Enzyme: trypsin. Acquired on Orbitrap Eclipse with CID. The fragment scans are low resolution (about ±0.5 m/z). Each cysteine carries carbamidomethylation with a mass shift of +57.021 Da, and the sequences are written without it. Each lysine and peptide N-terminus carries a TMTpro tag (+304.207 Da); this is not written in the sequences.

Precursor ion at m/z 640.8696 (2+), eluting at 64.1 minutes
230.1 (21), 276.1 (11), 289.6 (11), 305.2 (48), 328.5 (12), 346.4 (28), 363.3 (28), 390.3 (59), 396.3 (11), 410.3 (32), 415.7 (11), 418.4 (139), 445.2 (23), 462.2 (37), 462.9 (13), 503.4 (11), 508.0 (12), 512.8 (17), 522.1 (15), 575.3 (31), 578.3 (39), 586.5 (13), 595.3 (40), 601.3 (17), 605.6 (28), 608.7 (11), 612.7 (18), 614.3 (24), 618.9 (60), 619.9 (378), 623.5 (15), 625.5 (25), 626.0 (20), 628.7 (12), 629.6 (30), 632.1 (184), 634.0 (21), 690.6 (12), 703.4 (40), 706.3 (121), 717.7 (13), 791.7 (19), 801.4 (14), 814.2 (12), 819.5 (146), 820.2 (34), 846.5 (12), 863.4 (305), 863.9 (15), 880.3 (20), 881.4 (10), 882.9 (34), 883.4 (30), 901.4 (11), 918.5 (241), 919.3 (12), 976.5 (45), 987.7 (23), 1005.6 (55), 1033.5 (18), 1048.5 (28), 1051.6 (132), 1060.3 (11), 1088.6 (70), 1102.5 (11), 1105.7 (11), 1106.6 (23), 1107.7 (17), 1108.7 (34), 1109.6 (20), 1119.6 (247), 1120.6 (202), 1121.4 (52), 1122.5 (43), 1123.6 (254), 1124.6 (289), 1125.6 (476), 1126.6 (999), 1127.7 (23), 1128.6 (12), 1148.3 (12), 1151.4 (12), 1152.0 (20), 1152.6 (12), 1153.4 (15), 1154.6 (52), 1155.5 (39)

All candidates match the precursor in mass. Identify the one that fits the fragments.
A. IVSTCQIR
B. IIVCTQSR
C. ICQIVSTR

ICQIVSTR, candidate C. Matched b and y ions stand at 3 for A, 4 for B and 13 for C.

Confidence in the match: near certain
Labelled peaks: y3 at 363.3 | a1 at 390.3 | b1 at 418.4 | y4-NH3 at 445.2 | y4 at 462.2 | y5 at 575.3 | b2 at 578.3 | p-H2O^2+ at 632.1 | y6 at 703.4 | b3 at 706.3 | b4 at 819.5 | y7 at 863.4 | b5 at 918.5 | b6-H2O at 987.7 | b6 at 1005.6 | b7-H2O at 1088.6 | b7 at 1106.6 | b7 isotope at 1107.7